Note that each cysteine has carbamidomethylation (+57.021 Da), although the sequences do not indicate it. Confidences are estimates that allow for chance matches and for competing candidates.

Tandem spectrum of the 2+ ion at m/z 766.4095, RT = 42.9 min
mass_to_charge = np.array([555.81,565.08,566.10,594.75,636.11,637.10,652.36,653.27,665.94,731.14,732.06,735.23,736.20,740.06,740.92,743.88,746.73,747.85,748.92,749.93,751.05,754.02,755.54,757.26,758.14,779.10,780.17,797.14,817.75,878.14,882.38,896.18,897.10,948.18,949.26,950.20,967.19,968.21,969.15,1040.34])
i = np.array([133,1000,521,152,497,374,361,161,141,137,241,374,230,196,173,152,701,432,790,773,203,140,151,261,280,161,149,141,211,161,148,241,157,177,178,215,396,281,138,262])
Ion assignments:
m/z 565.08: y5
m/z 636.11: y6
m/z 967.19: b11
m/z 735.23: y7
m/z 652.36: y14++
m/z 968.21: b11 iso1
m/z 757.26: precursor-H2O++
m/z 896.18: b10
m/z 736.20: y7 iso1
m/z 950.20: b11-NH3
m/z 949.26: b11-H2O
m/z 948.18: y9
m/z 779.10: b9-H2O
m/z 897.10: b10 iso1
m/z 797.14: b9
Interpretation: EVLGGGANVVAPGYTK 0.80 / none of these 0.20

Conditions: Digestion: trypsin. These are CID spectra. Fragments were measured at unit resolution, so match them within 0.5 m/z.